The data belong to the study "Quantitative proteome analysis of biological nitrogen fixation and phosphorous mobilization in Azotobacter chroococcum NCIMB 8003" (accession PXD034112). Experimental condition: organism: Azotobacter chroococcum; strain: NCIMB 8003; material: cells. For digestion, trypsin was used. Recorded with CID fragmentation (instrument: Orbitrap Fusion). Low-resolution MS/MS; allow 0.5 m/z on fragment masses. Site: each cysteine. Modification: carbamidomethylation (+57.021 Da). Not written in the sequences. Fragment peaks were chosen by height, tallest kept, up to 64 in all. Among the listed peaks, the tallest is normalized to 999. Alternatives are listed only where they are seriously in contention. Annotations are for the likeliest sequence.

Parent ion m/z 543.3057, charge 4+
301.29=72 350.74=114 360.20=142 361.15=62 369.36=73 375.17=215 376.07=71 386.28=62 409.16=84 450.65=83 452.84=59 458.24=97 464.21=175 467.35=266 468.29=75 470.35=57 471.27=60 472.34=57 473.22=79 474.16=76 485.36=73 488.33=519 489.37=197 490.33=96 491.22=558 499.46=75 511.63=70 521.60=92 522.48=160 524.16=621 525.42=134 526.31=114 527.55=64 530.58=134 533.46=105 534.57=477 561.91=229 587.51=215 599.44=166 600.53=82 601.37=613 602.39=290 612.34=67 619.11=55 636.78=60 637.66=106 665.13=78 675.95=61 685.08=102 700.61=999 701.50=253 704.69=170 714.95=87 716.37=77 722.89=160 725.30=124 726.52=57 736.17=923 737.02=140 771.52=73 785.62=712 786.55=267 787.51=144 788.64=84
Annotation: 700.61 is b13++ or y6; 736.17 is b14++; 785.62 is b15++; 524.16 is b15+++; 601.37 is y5; 491.22 is b14+++; 488.33 is y4; 602.39 is y5 isotope; 375.17 is y3; 489.37 is y4 isotope; 409.16 is b4-NH3; 716.37 is y13++; 369.36 is b3; 771.52 is y7; 376.07 is y3 isotope; 471.27 is y4-NH3
Potential peptides:
#1 RPDGSIIRFDGNAAVLLNNK: 99%
Modified residues: none
Formula: C94H156N30O29
Theoretical neutral mass: 2169.1654 Da
Error: +13.0 ppm
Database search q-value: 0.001
Observed mass: 2169.194 Da